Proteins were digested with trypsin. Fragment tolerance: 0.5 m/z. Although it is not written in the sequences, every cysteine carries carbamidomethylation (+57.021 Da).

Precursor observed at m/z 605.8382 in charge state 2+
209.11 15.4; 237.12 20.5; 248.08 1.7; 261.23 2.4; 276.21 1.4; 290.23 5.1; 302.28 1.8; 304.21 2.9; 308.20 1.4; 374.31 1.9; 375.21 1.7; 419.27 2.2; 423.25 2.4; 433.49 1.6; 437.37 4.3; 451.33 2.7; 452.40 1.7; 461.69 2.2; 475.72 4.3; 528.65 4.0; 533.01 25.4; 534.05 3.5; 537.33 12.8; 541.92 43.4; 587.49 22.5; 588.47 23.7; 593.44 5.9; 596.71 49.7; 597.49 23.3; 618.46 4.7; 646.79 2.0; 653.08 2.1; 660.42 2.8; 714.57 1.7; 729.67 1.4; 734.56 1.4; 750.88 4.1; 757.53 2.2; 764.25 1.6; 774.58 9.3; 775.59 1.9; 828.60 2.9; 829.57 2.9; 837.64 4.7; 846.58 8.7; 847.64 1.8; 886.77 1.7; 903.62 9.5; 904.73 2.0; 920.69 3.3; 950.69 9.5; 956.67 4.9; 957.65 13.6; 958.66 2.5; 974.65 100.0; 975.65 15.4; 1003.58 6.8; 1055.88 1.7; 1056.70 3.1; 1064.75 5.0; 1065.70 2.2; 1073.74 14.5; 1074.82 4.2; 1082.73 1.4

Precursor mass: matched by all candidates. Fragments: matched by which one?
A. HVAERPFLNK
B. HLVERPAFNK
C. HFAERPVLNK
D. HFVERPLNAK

A: HVAERPFLNK. Matches (b and y ions) = 19 for A, 7 for B, 10 for C and 5 for D.

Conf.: confident
Peak annotations: {"a2": 209.11, "b2": 237.12, "y2": 261.23, "b3-H2O": 290.23, "y3": 374.31, "b4-H2O": 419.27, "b4": 437.37, "b9 2+": 533.01, "y9 2+": 537.33, "b5": 593.44, "parent-H2O 2+": 596.71, "y5": 618.46, "y6-NH3": 757.53, "y6": 774.58, "y6 13C": 775.59, "b7": 837.64, "y7": 903.62, "y7 13C": 904.73, "b8": 950.69, "y8-H2O": 956.67, "y8-NH3": 957.65, "y8-NH3 13C": 958.66, "y8": 974.65, "y8 13C": 975.65, "y9-NH3": 1056.70, "b9": 1064.75, "b9 13C": 1065.70, "y9": 1073.74, "y9 13C": 1074.82}